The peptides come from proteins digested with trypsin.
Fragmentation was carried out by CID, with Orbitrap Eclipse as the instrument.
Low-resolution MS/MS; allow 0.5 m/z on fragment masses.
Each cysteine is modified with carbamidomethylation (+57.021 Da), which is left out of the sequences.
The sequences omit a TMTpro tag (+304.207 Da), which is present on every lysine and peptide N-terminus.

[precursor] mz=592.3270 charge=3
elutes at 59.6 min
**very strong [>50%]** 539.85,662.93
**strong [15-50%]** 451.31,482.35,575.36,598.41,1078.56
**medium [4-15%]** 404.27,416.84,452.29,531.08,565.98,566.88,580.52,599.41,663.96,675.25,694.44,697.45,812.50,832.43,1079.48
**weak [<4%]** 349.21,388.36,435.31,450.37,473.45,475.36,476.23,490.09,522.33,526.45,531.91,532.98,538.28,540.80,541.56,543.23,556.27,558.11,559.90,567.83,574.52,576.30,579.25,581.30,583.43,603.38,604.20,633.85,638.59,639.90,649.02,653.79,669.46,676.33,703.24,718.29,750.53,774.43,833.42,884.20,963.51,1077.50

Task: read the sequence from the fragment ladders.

A neutral mass of 1773.959 Da follows from the precursor at m/z 592.3270 with charge 3+.

y series from the C-terminal end, starting value H2O + H+ (19.018):
y1 451.31: +432.29 = K(+304.21)
y2 598.41: +147.10 = F
y3 697.45: +99.04 = V
y4 812.50: +115.05 = D
From the end of the y ladder to the whole peptide (MH+): 962.47 = an open gap

b ions in order from the N-terminus, measured from a proton (1.007):
b1 404.27: +403.26 = V with the terminal +304.21
b2 475.36: +71.09 = A
b3 603.38: +128.02 = Q
b5 832.43: +229.05 = tentatively D + N, or Q + T, order unknown
b6 963.51: +131.08 = M
b7 1078.56: +115.05 = D
MH+ less water exceeds the last b ion by 678.40, corresponding to an open gap

Sequence with mass gaps: VAQ<229.05>MDVFK.

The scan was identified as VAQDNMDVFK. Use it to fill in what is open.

229.05: DN, 229.070 by calculation
Peptide mass: 1773.958 Da (calculated).

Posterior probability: 0.99
Ion assignments: b7 2+ at 539.85, b9 2+ at 662.93, y1 at 451.31, b6 2+ at 482.35, b7 at 1078.56, y2 at 598.41, a3 at 575.36, b7-H2O 2+ at 531.08, b8-H2O 2+ or y2-H2O at 580.52, y2 isotope at 599.41, y1 isotope at 452.29, b1 at 404.27, y3 at 697.45, b7 isotope at 1079.48, b5 2+ at 416.84, b5 at 832.43, y4 at 812.50, b6 at 963.51, b3 at 603.38, b2 at 475.36, y3 2+ at 349.21, b5 isotope at 833.42